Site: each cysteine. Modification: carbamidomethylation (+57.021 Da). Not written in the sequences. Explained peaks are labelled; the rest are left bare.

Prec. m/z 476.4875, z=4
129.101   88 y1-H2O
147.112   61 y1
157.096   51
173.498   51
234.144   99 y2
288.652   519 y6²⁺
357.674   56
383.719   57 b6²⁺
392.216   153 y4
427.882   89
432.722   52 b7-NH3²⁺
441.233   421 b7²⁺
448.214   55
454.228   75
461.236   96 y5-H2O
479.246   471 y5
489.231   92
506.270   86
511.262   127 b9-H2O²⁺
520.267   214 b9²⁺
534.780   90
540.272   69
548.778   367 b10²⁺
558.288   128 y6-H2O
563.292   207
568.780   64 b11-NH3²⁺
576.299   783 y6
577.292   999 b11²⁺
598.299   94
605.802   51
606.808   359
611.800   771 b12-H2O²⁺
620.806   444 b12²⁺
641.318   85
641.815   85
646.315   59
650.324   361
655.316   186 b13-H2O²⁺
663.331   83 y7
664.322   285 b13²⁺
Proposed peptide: RVQRPEDASGGSSPSGTSK, firm
Error: +0.9 ppm
Backbone bonds with an ion: 11 of 18
Protein: Ena/VASP-like protein (Evl, P70429)
Location: 232-250
Neutral mass: 1901.921 Da
Order not shown by the fragments: R1-E6, A8-S9, G16-T17

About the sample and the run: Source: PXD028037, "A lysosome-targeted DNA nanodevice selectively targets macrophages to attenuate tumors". Source species: Mus musculus. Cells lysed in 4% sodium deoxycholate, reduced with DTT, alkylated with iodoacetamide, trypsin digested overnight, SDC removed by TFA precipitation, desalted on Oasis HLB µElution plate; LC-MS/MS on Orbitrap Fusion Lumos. The digesting enzyme was trypsin. Mass spectrometer Orbitrap Fusion Lumos, fragmentation HCD.